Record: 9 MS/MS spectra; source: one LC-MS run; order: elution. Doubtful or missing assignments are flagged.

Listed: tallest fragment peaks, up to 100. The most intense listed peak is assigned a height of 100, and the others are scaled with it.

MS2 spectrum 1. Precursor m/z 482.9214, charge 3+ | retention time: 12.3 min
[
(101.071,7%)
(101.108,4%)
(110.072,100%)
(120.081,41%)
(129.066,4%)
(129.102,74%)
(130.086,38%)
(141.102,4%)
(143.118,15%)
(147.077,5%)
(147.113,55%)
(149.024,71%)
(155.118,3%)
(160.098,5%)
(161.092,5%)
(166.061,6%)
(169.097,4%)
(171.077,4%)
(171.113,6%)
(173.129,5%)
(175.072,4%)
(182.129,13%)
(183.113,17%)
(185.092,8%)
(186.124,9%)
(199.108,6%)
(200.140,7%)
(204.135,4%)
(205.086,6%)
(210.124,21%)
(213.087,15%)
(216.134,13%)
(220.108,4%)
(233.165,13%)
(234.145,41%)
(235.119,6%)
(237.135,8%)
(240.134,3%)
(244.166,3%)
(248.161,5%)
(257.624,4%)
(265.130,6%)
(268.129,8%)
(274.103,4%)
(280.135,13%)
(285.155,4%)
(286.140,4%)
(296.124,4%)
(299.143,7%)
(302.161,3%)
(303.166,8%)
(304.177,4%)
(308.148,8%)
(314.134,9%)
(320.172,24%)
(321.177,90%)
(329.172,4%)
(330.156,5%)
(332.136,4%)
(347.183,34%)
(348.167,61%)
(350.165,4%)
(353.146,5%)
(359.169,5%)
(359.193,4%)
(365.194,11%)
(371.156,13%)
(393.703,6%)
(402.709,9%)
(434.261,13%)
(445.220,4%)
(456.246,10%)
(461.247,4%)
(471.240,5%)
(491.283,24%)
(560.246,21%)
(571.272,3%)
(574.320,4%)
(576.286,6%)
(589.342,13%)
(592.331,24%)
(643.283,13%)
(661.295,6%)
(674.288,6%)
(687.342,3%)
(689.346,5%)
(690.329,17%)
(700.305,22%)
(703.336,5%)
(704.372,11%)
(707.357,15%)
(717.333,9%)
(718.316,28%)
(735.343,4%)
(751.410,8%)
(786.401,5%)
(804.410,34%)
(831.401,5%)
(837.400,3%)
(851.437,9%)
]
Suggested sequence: no peptide assigned

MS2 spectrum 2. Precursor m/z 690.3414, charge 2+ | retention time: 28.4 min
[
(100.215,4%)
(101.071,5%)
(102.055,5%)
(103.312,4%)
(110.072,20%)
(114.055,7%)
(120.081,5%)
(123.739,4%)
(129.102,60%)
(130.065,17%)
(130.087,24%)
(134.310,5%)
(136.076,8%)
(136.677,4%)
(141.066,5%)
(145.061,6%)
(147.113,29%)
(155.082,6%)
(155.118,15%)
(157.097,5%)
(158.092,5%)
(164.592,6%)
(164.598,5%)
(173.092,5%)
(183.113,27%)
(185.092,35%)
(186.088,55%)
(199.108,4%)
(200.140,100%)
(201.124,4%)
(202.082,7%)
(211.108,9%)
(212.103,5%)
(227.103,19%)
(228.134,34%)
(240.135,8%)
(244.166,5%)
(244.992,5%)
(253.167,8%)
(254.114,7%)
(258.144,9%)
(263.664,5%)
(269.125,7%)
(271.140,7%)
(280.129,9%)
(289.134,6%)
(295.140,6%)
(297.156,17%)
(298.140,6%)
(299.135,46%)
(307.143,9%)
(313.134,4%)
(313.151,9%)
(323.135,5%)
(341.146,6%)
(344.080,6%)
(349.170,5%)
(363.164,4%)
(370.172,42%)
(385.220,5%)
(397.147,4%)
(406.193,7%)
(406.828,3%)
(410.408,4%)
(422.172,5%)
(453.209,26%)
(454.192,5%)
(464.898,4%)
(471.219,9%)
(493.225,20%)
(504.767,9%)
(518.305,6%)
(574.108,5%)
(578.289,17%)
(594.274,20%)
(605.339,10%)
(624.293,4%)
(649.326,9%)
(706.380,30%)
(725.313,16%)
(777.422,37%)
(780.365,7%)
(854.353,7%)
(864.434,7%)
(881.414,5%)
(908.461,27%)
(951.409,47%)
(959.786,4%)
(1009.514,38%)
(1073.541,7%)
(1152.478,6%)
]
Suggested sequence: no confident match

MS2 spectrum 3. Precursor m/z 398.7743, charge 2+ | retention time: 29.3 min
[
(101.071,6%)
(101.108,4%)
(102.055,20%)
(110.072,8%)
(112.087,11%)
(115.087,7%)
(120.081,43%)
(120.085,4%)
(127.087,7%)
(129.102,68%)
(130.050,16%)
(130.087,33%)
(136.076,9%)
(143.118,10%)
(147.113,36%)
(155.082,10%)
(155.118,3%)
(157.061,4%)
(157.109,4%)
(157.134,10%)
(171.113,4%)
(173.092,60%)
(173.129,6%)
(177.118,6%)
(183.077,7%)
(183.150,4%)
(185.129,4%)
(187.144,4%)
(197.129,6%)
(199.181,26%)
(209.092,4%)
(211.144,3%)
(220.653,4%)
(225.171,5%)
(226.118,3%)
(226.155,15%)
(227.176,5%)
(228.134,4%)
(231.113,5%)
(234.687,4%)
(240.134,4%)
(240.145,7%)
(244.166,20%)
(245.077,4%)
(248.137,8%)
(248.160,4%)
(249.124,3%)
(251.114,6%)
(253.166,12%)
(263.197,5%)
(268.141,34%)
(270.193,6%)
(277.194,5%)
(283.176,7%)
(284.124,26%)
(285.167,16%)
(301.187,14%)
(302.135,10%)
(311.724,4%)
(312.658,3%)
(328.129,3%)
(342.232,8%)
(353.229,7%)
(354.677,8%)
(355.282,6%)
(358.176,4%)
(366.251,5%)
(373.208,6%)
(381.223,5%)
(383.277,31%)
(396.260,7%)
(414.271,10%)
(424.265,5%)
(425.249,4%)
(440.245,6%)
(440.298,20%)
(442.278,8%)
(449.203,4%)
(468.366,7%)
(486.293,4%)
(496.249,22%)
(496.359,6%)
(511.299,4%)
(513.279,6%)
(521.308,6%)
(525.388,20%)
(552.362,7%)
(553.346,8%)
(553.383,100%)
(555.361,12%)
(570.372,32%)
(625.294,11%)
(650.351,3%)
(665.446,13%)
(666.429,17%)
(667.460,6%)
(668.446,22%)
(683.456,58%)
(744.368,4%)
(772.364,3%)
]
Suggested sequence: LLRLGPK
Estimated confidence: 95%
Close rivals: none
Modifications: none
Elemental formula: C37H69N11O8
Bond coverage: 6 of 6
Marked peaks: K immonium (101.108), R-NH3 immonium (112.087), y1-H2O (129.102), y1-NH3 (130.087), y1 (147.113), a2 (199.181), y2-H2O (226.155), b2 (227.176), y2 (244.166), b5^2 (277.194), y3-H2O (283.176), y3 (301.187), y6^2 (342.232), a3 (355.282), b3-NH3 (366.251), b3 (383.277), y4-H2O (396.260), y4 (414.271), int. RLGP (424.265), int. LRLG (440.298), a4 (468.366), b4 (496.359), a5 (525.388), y5-NH3 (553.346), b5 (553.383), y5 (570.372), y6-NH3 (666.429), y6 (683.456)

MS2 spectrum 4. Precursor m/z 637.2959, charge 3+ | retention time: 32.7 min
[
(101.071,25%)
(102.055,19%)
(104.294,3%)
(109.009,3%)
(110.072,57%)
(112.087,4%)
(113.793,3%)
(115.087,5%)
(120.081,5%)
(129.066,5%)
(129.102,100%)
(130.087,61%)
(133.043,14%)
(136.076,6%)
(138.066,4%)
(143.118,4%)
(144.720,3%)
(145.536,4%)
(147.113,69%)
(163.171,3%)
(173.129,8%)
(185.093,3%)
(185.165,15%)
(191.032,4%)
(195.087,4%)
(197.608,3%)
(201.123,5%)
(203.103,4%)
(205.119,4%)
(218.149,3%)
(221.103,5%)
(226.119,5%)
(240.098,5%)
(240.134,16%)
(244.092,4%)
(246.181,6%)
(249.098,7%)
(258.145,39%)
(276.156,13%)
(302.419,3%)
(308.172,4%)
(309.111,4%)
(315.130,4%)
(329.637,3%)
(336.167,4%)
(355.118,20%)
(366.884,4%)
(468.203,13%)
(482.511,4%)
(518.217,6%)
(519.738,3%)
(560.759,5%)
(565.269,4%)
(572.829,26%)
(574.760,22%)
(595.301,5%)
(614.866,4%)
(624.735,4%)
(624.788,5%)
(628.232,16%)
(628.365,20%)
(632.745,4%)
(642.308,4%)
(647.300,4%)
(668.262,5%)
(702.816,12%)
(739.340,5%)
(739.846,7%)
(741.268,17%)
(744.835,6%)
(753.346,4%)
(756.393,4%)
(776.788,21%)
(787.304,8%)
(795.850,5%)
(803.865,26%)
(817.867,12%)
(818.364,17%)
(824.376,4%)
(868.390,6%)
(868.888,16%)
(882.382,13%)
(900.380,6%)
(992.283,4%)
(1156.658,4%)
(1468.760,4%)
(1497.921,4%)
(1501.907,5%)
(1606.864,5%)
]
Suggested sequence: RC[+57.0215]C[+57.0215]C[+57.0215]LREIQQTEEK
Estimated confidence: 75%
Close rivals: none
Marked peaks: Q immonium (101.071), E immonium (102.055), R-NH3 immonium (112.087), y1-H2O (129.102), y1-NH3 (130.087), C(cam) immonium (133.043), y1 (147.113), y3^2 (203.103), y2-H2O (258.145), y2 (276.156), b7^2 (518.217), b8^2 (574.760), b10^2 (702.816), b11-NH3^2 (744.835), b11^2 (753.346), b12^2 (817.867), b12^2 M+1 (818.364), y13-H2O^2 (868.390), y13-NH3^2 (868.888), b13^2 (882.382)

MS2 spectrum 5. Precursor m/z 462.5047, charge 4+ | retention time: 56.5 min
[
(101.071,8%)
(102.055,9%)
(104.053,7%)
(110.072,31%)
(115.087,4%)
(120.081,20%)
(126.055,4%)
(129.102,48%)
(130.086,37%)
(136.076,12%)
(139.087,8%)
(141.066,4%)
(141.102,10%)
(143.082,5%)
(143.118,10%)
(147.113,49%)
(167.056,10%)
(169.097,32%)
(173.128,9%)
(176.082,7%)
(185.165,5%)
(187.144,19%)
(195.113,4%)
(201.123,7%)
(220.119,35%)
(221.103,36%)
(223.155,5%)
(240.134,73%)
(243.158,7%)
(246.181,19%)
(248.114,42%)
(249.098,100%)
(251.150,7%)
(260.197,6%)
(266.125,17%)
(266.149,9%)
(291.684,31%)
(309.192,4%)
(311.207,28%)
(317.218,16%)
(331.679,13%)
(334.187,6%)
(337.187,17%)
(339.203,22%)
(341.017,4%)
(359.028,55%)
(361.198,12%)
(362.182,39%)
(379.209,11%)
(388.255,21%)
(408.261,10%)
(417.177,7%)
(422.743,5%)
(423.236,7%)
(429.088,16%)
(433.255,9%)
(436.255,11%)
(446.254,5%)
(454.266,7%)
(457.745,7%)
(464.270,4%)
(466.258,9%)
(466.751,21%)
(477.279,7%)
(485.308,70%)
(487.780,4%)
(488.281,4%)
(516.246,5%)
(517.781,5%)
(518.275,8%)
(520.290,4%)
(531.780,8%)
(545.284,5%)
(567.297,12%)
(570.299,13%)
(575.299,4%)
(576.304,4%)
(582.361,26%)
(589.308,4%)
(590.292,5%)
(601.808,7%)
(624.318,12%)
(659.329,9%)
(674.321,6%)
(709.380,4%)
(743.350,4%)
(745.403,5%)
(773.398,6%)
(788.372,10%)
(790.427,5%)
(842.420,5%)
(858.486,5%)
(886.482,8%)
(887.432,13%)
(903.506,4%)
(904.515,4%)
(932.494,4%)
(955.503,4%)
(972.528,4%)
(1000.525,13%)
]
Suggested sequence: QHLVEVRSMANPPAAVK
Estimated confidence: 99%
Close rivals: none
Modifications: none
Elemental formula: C80H135N25O23S
Bond coverage: 9 of 16
Marked peaks: a1 (101.071), E immonium (102.055), M immonium (104.053), H immonium (110.072), int. AA-CO (115.087), y1-H2O (129.102), y1-NH3 (130.086), int. PA-CO (141.102), int. AA (143.082), y1 (147.113), int. PA (169.097), int. PP (195.113), int. HL-CO (223.155), int. PAA (240.134), y5^2 (243.158), y2 (246.181), b2-H2O (248.114), b2-NH3 (249.098), int. HL (251.150), b2 (266.125), int. PPA (266.149), y6^2 (291.684), y3 (317.218), int. PPAA (337.187), int. PAAV (339.203), b3-H2O (361.198), b3-NH3 (362.182), b3 (379.209), y4 (388.255), b7-H2O^2 (422.743), b7-NH3^2 (423.236), int. PPAAV (436.255), b8-H2O^2 (466.258), b8-NH3^2 (466.751), y5 (485.308), b9-H2O^2 (531.780), b10-H2O^2 (567.297), b10^2 (576.304), y6 (582.361), b5-H2O (589.308), b5-NH3 (590.292), b11-H2O^2 (624.318), b8-NH3 (932.494)

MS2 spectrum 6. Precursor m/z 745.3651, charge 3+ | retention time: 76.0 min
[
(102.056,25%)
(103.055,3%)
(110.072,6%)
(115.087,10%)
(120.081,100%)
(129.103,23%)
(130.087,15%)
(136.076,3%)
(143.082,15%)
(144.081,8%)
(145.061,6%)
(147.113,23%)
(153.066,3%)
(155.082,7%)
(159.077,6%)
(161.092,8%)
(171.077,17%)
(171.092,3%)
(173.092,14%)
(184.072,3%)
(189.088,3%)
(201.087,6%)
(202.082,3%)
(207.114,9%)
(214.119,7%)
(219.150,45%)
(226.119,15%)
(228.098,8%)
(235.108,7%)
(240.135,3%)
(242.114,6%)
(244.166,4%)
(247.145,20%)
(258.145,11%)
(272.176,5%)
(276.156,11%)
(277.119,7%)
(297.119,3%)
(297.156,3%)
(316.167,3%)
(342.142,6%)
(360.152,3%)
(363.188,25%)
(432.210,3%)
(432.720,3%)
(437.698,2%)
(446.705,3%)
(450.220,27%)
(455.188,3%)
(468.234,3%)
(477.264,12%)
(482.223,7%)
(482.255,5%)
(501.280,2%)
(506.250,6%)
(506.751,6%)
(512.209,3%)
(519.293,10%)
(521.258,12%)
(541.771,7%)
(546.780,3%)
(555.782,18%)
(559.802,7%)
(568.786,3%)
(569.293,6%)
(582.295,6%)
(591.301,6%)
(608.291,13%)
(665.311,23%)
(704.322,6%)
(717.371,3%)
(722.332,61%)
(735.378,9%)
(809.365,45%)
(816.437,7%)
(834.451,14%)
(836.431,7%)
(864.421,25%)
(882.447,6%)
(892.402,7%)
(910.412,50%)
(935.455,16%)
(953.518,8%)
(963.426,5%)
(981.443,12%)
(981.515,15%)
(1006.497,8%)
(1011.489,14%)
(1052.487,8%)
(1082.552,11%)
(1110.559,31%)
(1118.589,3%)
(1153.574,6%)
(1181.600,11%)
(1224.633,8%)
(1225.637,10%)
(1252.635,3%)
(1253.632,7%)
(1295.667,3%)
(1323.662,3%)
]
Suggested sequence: VFSVRGTSFEAAATSGGSASSEK at M+1
Estimated confidence: 90%
Close rivals: none
Modifications: none
Elemental formula: C94H149N27O36
Bond coverage: 16 of 22
Marked peaks: E immonium (102.056), int. AA-CO (115.087), F immonium (120.081), y1-H2O (129.103), y1-NH3 (130.087), int. AA (143.082), int. SG (145.061), y1 (147.113), int. GT (159.077), int. TS-CO (161.092), int. TS-H2O (171.077), y3-H2O^2 (173.092), int. SGG-H2O (184.072), int. TS (189.088), int. EA (201.087), int. SGG (202.082), int. FS-CO (207.114), int. AAA (214.119), a2 (219.150), int. FS (235.108), b2 (247.145), y2-H2O (258.145), y2 (276.156), int. FE (277.119), b3-H2O (316.167), y3 (363.188), y4-H2O (432.210), y10-H2O^2 (446.705), y4 (450.220), y11-H2O^2 (482.223), b9-H2O^2 (482.255), y5 (521.258), b10-H2O^2 (546.780), b10^2 (555.782), b11-H2O^2 (582.295), b11^2 (591.301), y6 (608.291), y7 (665.311), y8-H2O (704.322), y8 (722.332), y9 (809.365), b8-H2O (816.437), b8 (834.451), y10-H2O (892.402), y10 (910.412), a9 (953.518), y11 (981.443), b9 (981.515), y12 (1052.487), b10 (1110.559), b11 (1181.600), a12 (1224.633), a12 M+1 (1225.637), b12 (1252.635), b12 M+1 (1253.632), a13 (1295.667), b13 (1323.662)

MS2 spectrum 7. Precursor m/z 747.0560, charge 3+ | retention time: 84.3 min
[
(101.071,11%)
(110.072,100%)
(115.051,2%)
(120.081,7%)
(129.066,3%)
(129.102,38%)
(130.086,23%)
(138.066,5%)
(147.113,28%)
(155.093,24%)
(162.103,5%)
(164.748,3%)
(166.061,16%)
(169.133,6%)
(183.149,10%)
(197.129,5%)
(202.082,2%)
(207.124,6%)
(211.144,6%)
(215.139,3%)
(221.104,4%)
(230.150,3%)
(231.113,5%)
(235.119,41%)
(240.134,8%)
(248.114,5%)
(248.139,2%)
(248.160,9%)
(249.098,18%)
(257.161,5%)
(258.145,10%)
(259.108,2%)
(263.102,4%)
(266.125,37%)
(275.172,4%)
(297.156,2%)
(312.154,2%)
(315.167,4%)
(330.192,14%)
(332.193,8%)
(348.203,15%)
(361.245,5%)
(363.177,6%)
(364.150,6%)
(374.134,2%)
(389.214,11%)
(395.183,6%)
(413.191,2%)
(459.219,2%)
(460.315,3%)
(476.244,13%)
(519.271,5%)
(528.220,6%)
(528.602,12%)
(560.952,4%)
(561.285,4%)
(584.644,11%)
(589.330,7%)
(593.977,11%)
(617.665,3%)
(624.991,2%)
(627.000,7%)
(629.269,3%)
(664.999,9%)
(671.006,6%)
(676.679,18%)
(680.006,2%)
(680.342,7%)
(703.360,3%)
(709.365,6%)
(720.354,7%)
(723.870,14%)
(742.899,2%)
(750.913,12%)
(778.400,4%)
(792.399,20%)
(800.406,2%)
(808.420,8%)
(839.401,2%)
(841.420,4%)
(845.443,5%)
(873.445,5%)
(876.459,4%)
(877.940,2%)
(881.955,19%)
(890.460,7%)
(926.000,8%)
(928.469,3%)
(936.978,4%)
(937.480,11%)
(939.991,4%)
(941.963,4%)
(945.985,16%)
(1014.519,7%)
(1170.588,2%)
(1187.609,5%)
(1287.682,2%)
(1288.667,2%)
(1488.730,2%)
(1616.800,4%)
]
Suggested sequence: not identified

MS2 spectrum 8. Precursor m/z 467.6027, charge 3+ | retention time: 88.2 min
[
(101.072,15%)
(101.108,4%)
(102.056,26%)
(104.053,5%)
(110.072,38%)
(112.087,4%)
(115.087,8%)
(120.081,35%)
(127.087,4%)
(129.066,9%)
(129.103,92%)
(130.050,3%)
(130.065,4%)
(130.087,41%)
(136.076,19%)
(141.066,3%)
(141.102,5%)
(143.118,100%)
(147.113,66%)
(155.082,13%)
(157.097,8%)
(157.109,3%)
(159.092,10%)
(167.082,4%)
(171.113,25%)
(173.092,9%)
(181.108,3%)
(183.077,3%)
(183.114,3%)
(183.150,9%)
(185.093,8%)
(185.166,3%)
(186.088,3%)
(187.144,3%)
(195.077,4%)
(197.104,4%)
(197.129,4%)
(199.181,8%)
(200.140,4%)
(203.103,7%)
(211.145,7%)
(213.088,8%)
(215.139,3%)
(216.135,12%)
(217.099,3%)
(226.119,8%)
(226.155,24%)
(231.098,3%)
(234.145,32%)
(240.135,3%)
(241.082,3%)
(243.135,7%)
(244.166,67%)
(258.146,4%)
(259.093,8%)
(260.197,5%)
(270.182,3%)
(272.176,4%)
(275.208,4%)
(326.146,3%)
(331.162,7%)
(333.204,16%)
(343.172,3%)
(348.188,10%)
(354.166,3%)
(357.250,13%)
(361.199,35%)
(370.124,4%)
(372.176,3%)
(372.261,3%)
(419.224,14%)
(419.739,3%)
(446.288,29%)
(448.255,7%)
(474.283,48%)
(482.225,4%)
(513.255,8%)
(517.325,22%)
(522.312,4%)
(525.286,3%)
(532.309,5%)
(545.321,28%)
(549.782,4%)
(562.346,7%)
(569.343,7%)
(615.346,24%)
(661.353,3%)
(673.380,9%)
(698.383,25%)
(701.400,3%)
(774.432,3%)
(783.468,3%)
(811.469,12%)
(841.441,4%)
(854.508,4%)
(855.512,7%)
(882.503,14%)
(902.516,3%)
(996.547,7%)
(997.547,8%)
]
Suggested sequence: RGFLAQEELLPK
Estimated confidence: 95%
Close rivals: none
Modifications: none
Elemental formula: C64H105N17O18
Bond coverage: 7 of 11
Marked peaks: Q immonium (101.072), K immonium (101.108), E immonium (102.056), R-NH3 immonium (112.087), F immonium (120.081), y1-H2O (129.103), y1-NH3 (130.087), y1 (147.113), b2-NH3 (197.104), y2-H2O (226.155), y2 (244.166), a3 (333.204), int. EEL-H2O (354.166), y3 (357.250), b3 (361.199), int. EEL (372.176), y7-H2O^2 (419.739), a4 (446.288), b4 (474.283), a5 (517.325), b5 (545.321), b6 (673.380)

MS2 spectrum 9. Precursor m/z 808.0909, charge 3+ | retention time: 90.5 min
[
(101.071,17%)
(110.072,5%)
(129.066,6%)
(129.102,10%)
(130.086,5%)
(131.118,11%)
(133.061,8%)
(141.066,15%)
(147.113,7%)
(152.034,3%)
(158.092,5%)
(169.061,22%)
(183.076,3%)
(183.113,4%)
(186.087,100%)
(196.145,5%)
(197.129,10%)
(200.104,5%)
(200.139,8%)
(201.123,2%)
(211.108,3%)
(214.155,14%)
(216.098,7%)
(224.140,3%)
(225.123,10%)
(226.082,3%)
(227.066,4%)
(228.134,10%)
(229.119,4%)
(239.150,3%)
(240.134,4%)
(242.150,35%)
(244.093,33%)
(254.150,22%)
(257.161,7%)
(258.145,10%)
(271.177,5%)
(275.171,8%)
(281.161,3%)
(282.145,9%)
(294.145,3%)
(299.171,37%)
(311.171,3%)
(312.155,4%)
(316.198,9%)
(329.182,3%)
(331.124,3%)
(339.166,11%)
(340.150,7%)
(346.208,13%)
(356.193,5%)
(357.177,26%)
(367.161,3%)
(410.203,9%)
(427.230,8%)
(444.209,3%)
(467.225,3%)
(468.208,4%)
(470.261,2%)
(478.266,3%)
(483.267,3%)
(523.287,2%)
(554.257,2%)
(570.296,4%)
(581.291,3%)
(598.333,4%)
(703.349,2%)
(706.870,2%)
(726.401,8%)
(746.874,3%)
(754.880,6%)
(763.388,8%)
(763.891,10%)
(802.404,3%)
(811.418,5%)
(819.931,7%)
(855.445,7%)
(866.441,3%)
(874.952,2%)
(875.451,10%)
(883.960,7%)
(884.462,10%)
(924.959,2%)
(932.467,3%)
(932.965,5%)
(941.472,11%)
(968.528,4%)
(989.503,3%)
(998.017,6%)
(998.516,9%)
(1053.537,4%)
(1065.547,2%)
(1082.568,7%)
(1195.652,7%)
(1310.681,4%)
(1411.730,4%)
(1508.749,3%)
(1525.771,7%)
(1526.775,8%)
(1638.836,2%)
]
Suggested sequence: no confident match

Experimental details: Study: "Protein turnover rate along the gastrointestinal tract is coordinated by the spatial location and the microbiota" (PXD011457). The origin of the sample is Mus musculus. Recorded for this sample: fraction: SAX fraction pH 11. Proteins were subjected to digestion with trypsin. The technique used to fragment the peptides was HCD.